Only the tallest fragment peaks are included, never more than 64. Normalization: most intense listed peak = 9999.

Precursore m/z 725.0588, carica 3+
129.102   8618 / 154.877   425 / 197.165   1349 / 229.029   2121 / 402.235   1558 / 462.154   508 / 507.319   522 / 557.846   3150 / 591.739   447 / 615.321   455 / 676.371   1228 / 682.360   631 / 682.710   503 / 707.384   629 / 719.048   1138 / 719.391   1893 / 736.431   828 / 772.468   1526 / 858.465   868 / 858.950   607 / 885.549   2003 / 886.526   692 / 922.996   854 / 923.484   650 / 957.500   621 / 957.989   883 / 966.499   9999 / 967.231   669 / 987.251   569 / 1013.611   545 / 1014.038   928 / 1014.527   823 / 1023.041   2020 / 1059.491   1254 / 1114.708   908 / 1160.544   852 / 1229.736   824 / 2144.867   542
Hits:
1) KISEEDELDTKLTRIPSAK, probability 99%
Chemical formula: C93H161N25O34
Monoisotopic mass: 2172.1638 Da
Precursor error: -4.2 ppm
Neutral mass: 2172.155 Da
Stretches of unproven order: E5-D6, E7-L8, T13-I15, P16-A18
Fragment assignments: 129.102 = y1-18; 402.235 = y4; 507.319 = y9^2; 557.846 = y10^2; 682.360 = y18^3; 719.048 = p-18^3; 719.391 = p-17^3; 736.431 = y13^2; 772.468 = y7; 858.465 = y15^2; 885.549 = y8; 922.996 = y16^2; 957.500 = y17-18^2; 957.989 = y17-17^2; 966.499 = y17^2; 1014.038 = b18^2; 1014.527 = y18-17^2; 1023.041 = y18^2; 1059.491 = b9; 1114.708 = y10; 1160.544 = b10; 1229.736 = y11

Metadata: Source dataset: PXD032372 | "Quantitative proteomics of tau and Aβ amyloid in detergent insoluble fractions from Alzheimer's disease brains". Species sampled: Homo sapiens. Sample details: material: frontal cortex; clinical group: Alzheimer's disease. Digest: Lys-N. Instrument = Orbitrap Eclipse; fragmentation = HCD.